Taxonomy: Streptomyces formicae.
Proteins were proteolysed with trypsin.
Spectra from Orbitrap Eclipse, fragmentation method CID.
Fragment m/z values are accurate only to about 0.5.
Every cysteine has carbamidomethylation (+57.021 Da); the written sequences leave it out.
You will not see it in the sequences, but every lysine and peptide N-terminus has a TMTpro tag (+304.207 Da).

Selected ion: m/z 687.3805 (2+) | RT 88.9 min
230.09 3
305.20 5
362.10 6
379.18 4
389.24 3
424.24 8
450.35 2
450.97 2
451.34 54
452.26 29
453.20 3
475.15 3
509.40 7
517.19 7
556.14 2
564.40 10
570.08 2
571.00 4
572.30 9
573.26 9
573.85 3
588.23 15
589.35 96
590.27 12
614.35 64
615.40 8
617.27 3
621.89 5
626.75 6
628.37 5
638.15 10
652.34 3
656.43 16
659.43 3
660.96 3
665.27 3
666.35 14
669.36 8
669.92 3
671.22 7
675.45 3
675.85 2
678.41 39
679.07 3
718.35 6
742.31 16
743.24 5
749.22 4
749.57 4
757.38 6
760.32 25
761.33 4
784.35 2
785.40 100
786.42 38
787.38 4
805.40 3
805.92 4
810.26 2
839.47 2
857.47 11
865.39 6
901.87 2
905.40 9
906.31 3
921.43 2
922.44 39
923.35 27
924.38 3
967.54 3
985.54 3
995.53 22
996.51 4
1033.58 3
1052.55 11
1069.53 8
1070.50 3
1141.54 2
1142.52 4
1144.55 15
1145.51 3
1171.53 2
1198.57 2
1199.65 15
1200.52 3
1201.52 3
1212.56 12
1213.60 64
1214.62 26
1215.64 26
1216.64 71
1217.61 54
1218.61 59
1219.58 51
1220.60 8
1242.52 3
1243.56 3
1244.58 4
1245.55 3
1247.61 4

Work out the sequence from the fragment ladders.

The 2+ precursor ion, m/z 687.3805, has neutral mass 1372.746 Da.

y-ion ladder, read starting at the C-terminus, from H2O plus a proton (19.018):
y? 379.18: +360.16 = an unresolved gap
y? 589.35: +210.17 = possibly L/I + P
y? 718.35: +129.00 = E
y? 865.39: +147.04 = F
y? 922.44: +57.05 = G
From the end of the y ladder to the whole peptide (MH+): 451.31 = F with the terminal +304.21

The b ladder begins at 1.007 (a proton) and is read from the N-terminus:
b1 452.26: +451.25 = F with the terminal +304.21
b2 509.40: +57.14 = G
b3 656.43: +147.03 = F
b4 785.40: +128.97 = E
b6 995.53: +210.13 = possibly L/I + P
b7 1052.55: +57.02 = G
b8 1199.65: +147.10 = F
From the end of the b ladder to the whole peptide (MH+, less water): 156.09 = R

Partial sequence: FGFE{210.13}GFR.

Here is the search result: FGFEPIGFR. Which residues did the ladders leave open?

PI weighs 210.137, for the gap of 210.13.
The whole peptide comes to 1372.746 Da, against 1372.746 measured.

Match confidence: firm
Labelled peaks: 785.40 [b4+], 589.35 [y5+], 922.44 [y8+], 678.41 [parent-H2O++], 786.42 [b4+ 13C], 452.26 [b1+], 923.35 [y8+ 13C], 995.53 [b6+], 656.43 [b3+], 1199.65 [b8+], 590.27 [y5+ 13C], 1052.55 [b7+], 905.40 [y8-NH3+], 572.30 [y5-NH3+], 424.24 [a1+], 509.40 [b2+], 718.35 [y6+], 865.39 [y7+], 757.38 [a4+], 305.20 [y2-NH3+], 628.37 [a3+], 996.51 [b6+ 13C], 379.18 [y3+], 967.54 [a6+], 453.20 [b1+ 13C], 1200.52 [b8+ 13C], 906.31 [y8-NH3+ 13C]